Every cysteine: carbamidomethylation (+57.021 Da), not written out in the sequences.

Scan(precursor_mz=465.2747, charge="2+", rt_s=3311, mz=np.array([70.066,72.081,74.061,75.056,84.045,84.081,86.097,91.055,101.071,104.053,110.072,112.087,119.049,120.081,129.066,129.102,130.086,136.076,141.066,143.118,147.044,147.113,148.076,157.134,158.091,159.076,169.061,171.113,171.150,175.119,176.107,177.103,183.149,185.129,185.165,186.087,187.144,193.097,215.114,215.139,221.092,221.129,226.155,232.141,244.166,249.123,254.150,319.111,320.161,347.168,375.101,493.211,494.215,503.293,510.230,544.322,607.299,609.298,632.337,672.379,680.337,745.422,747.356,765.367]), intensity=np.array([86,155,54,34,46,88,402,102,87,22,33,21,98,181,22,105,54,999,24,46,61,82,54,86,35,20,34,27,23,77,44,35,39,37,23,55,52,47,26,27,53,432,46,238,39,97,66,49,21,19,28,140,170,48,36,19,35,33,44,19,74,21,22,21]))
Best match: ALIESAVAR - 98%
Modifications: none
Calculated mass: 928.5342 Da
Explained intensity: 18%
Bond coverage: 4 of 8
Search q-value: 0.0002
Taxon: Staphylococcus aureus
Measured neutral mass: 928.535 Da
Stretches of unproven order: A1-L2, S5-A8
Identified fragments:
  72.081 imm(V)
  84.045 imm(E-H2O)
  86.097 imm(L/I)
  112.087 imm(R-NH3)
  157.134 a2
  158.091 y1-NH3
  175.119 y1
  185.129 b2
  503.293 y5
  632.337 y6
  745.422 y7

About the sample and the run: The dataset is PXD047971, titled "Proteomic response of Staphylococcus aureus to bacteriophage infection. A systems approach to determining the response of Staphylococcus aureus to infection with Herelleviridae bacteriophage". organism=Staphylococcus aureus. Sample details: strain: SA191REV (sequence type 239); material: cells; medium: LB. Protein cleavage by trypsin. Source instrument: Q Exactive HF.